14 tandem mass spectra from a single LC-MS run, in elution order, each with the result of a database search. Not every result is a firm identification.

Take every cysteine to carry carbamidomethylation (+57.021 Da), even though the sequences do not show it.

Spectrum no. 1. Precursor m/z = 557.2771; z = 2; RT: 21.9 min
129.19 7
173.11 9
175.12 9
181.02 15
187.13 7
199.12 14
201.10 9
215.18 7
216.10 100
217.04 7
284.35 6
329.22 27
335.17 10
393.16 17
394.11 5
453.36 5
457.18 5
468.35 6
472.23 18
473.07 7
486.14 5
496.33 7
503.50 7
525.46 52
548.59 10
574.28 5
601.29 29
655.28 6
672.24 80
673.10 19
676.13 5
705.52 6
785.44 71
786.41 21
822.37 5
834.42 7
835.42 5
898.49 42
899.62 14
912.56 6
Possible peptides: {"SQILAEHCR": 0.99}
Cleavages seen: 7 of 8; Protein: Luciferase-like protein (MSMEI_5564, I7GFN4); Position in protein: 215-223
Marked peaks:
175.12,y1
335.17,y2
472.23,y3
601.29,y4
672.24,y5
785.44,y6
393.16,y6++
898.49,y7
216.10,b2
329.22,b3
655.28,y5-NH3
199.12,b2-NH3
496.33,b5-NH3
548.59,parent-H2O++
473.07,y3 isotope
673.10,y5 isotope
786.41,y6 isotope
899.62,y7 isotope

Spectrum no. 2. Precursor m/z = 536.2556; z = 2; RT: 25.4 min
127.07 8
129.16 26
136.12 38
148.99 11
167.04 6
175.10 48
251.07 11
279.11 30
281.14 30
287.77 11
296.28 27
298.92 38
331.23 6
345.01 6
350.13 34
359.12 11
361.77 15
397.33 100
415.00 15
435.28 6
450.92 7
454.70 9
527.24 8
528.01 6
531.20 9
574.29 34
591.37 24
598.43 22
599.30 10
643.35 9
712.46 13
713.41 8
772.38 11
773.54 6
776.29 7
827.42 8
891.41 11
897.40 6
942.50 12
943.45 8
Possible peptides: {"YDAMPYRR": 0.99}
Cleavages seen: 6 of 7; Protein: Oxidoreductase, aldo/keto reductase family (MSMEI_6564, I7FNY1); Position in protein: 24-31
Marked peaks:
175.10,y1
331.23,y2
591.37,y4
296.28,y4++
361.77,y5++
397.33,y6++
454.70,y7++
279.11,b2
350.13,b3
897.40,b7
574.29,y4-NH3
776.29,y6-NH3
891.41,y7-NH3
251.07,a2
527.24,parent-H2O++

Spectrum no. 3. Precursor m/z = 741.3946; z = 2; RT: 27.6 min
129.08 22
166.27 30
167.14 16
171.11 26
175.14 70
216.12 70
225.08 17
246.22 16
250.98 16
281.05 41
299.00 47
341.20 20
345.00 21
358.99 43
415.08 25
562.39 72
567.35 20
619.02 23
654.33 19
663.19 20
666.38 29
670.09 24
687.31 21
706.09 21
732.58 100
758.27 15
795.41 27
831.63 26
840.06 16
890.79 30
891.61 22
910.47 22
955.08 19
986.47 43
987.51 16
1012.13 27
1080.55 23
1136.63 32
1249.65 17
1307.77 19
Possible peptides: {"SQISRDEVAHLAR": 0.99}
Cleavages seen: 9 of 12; Protein: Aspartyl/glutamyl-tRNA(Asn/Gln) amidotransferase subunit C (gatC, A0QUW9); Position in protein: 2-14
Marked peaks:
175.14,y1
246.22,y2
567.35,y5
666.38,y6
795.41,y7
910.47,y8
216.12,b2
687.31,b6
986.47,b9
562.39,b10++
619.02,b11++
1307.77,b12
654.33,b12++
341.20,y3-H2O
1249.65,y11-NH3
732.58,parent-H2O++
987.51,b9 isotope

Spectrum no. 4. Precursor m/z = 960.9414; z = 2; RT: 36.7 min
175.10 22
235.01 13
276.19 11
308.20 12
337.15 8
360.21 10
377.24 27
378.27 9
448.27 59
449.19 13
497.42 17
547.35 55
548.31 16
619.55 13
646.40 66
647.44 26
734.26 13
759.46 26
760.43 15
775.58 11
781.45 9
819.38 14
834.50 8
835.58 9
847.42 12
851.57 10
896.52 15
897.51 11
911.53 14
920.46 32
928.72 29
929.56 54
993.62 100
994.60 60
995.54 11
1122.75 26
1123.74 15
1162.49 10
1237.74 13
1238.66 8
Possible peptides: {"YGSM(ox)NDDEPHIVVATTR": 0.99}
Cleavages seen: 12 of 16; Protein: Valine--tRNA ligase (valS, I7G5N8); Position in protein: 212-228
Marked peaks:
175.10,y1
276.19,y2
377.24,y3
448.27,y4
547.35,y5
646.40,y6
759.46,y7
896.52,y8
993.62,y9
497.42,y9++
1122.75,y10
1237.74,y11
619.55,y11++
308.20,b3
1162.49,b10
360.21,y3-NH3
378.27,y3 isotope
449.19,y4 isotope
548.31,y5 isotope
647.44,y6 isotope
760.43,y7 isotope
897.51,y8 isotope
994.60,y9 isotope
1123.74,y10 isotope
1238.66,y11 isotope

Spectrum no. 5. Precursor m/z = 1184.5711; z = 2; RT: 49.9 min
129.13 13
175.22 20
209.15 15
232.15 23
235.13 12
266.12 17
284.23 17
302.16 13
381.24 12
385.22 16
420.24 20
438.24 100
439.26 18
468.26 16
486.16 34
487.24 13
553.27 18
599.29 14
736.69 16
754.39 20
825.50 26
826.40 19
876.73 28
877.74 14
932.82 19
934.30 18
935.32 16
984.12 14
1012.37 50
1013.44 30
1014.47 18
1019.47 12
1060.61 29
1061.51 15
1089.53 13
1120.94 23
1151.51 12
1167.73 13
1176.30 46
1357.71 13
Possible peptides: {"GLMTTIHAYTQDQNLQDGPHK": 0.99}
Cleavages seen: 9 of 20; Protein: Glyceraldehyde-3-phosphate dehydrogenase (gapA, A0QWW2); Position in protein: 180-200
Marked peaks:
381.24,y3
438.24,y4
553.27,y5
1151.51,y10
876.73,y15++
302.16,b3
754.39,b7
825.50,b8
1089.53,b10
129.13,y1-H2O
266.12,y2-H2O
420.24,y4-H2O
1019.47,y9-NH3
385.22,b4-H2O
486.16,b5-H2O
599.29,b6-H2O
284.23,y2 or b3-H2O
439.26,y4 isotope
487.24,b5-H2O isotope

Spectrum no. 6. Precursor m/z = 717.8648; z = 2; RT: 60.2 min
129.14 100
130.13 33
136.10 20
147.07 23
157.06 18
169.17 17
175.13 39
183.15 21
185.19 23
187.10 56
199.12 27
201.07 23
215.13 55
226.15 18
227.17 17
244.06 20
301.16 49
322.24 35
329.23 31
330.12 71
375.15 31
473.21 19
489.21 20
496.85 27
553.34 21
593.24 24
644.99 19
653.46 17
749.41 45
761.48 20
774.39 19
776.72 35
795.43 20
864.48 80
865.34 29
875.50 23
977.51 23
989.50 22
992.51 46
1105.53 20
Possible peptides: {"DVDLKDGVAAEFR": 0.99}
Cleavages seen: 8 of 12; Protein: Uncharacterized protein (MSMEI_1229, I7F7Z3); Position in protein: 265-277
Marked peaks:
175.13,y1
322.24,y2
593.24,y5
749.41,y7
375.15,y7++
864.48,y8
992.51,y9
496.85,y9++
1105.53,y10
215.13,b2
330.12,b3
157.06,y1-H2O
553.34,b5-H2O
187.10,a2
865.34,y8 isotope

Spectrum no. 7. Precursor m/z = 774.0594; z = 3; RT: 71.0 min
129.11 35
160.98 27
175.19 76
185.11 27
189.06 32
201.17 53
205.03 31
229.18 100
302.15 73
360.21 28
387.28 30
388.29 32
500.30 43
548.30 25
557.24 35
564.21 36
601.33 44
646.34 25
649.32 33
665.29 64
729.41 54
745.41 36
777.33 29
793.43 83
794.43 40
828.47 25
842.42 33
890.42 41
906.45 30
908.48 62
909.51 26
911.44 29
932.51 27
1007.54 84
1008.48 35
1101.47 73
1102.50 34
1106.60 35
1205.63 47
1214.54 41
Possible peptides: {"GMLLAAEKLDAETALQTGM(ox)ANR": 0.90}
Cleavages seen: 8 of 21; Protein: Enoyl-CoA hydratase (MSMEG_5639, A0R3Y5); Position in protein: 149-170
Marked peaks:
175.19,y1
360.21,y3
564.21,y5
665.29,y6
793.43,y7
906.45,y8
189.06,b2
302.15,b3
828.47,b16++
548.30,b11-H2O++
160.98,a2
557.24,b6 or b11++
794.43,y7 isotope

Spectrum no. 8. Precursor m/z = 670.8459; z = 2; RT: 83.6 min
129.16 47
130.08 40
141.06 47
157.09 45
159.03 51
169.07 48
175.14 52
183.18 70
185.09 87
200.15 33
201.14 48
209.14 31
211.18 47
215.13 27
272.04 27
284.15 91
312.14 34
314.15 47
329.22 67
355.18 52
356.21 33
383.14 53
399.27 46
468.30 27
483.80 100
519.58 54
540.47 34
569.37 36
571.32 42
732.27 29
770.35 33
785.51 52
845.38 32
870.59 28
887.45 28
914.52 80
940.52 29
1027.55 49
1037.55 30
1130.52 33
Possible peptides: {"IPADVIDAFHAAT": 0.90}
Cleavages seen: 5 of 12; Protein: Nucleoid-associated protein Lsr2 (lsr2, I7GA06); Position in protein: 102-114
Marked peaks:
399.27,y4
732.27,y7
845.38,y8
1130.52,y11
211.18,b2
540.47,b10++
183.18,a2
468.30,a5

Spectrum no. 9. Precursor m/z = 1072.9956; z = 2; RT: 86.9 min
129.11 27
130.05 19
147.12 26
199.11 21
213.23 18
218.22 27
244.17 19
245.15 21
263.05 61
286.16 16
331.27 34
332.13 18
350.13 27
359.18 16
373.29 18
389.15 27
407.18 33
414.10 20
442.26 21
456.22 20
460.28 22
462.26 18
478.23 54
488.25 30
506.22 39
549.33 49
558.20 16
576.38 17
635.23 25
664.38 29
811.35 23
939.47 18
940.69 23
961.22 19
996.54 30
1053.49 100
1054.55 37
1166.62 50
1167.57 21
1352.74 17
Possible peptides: {"M(ox)DSGVETGSVIGGQFDSMLAK": 0.99}
Cleavages seen: 17 of 20; Protein: Biotin-dependent acyl-coenzyme A carboxylase alpha3 subunit (accA3, I7G6G9); Position in protein: 374-394
Marked peaks:
147.12,y1
218.22,y2
331.27,y3
462.26,y4
549.33,y5
664.38,y6
811.35,y7
939.47,y8
996.54,y9
1053.49,y10
1166.62,y11
1352.74,y13
263.05,b2
350.13,b3
407.18,b4
506.22,b5
635.23,b6
129.11,y1-H2O
245.15,b2-H2O
389.15,b4-H2O
488.25,b5-H2O
478.23,a5
1054.55,y10 isotope
1167.57,y11 isotope

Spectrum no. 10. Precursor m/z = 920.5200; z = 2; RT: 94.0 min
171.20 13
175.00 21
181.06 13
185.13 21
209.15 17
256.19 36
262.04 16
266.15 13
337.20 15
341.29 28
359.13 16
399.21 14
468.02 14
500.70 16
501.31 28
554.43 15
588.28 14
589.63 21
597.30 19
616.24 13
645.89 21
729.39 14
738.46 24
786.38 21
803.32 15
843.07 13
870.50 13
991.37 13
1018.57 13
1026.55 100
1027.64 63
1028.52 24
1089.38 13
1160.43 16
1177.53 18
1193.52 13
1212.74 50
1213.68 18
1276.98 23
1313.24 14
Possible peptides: {"VVGITGSSLPPSSALWLR": 0.90}
Cleavages seen: 3 of 17; Protein: Acetoacetyl-CoA synthase (MSMEG_6024, A0R511); Position in protein: 379-396
Marked peaks:
175.00,y1
1026.55,y9
256.19,b3
181.06,b2-H2O
171.20,a2
341.29,a4
1027.64,y9 isotope

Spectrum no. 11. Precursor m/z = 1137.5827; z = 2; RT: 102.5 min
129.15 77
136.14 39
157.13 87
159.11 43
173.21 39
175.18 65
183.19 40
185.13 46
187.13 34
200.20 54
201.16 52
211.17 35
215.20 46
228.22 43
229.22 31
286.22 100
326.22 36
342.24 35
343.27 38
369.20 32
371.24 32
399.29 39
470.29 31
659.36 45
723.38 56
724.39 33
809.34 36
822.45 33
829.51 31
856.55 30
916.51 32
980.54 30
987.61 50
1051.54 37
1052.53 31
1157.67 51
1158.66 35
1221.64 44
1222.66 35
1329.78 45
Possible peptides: {"GVEITTGPLGQGLASAVGM(ox)AMAAR": 0.45, "GVEITTGPLGQGLASAVGMAM(ox)AAR": 0.45}
Protein: Transketolase (tkt, A0QWY0); Position in protein: 127-150
Marked peaks, assuming the first:
175.18,y1
723.38,y7
822.45,y8
980.54,y10
1051.54,y11
1221.64,y13
157.13,b2
286.22,b3
399.29,b4
228.22,y2-H2O
129.15,a2
371.24,a4
724.39,y7 isotope
1052.53,y11 isotope
1222.66,y13 isotope

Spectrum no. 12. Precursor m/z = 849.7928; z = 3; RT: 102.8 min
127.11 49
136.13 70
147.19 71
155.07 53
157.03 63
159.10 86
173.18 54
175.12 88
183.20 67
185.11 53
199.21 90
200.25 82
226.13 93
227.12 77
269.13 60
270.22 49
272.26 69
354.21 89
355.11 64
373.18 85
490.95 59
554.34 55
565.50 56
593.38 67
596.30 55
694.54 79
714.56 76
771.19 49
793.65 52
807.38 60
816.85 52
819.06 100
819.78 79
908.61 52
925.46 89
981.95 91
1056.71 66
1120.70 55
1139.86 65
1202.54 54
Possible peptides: {"LRLPIPEVTTPQM(ox)FTYQLLDR": 0.90}
Cleavages seen: 7 of 20; Protein: Phosphate acetyltransferase (pta, I7FWZ7); Position in protein: 356-376
Marked peaks:
175.12,y1
807.38,y6
908.61,y7
1202.54,y9
714.56,y11++
1139.86,y19++
593.38,b5
1120.70,b10 or b19-H2O++
136.13,Imm-Y

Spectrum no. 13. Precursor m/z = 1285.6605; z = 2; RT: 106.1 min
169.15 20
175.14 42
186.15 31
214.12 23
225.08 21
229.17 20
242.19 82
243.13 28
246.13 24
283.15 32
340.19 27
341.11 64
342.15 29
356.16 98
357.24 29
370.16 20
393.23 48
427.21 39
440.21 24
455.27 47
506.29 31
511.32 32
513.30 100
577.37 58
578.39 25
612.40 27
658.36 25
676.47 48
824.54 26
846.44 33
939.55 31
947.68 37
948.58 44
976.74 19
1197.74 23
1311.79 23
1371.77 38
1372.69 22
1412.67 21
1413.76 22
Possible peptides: {"VETPAGDVAFPDPTAYDVIVPLGAR": 0.90}
Cleavages seen: 9 of 24
Marked peaks:
175.14,y1
246.13,y2
513.30,y5
612.40,y6
824.54,y8
939.55,y9
1371.77,y13
229.17,b2
427.21,b4
1372.69,y13 isotope

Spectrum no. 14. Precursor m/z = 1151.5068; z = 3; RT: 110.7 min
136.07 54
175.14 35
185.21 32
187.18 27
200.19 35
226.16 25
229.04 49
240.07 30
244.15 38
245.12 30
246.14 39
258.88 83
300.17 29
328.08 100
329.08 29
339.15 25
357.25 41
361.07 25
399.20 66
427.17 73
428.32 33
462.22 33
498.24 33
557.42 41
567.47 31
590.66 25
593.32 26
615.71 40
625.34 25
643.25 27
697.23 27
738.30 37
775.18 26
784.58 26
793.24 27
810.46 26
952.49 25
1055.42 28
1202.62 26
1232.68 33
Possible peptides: {"LVDALEDSDDVQDVYTNMDIPDDVAAQLDEE": 0.60}
Marked peaks:
775.18,y7
328.08,b3
399.20,b4
1232.68,b22++
738.30,b7-H2O
1055.42,b10-H2O
185.21,a2
300.17,a3
136.07,Imm-Y

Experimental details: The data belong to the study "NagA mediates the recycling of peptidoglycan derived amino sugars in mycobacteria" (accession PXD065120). The sample under study is from Mycolicibacterium smegmatis. Sample conditions: material: whole cells; medium: Middlebrook 7H9; time: mid-exponential phase (OD600 0.8); genotype: nagA deletion mutant. The protease here was trypsin. Recorded on Orbitrap Fusion. The fragment scans are low resolution (about ±0.5 m/z).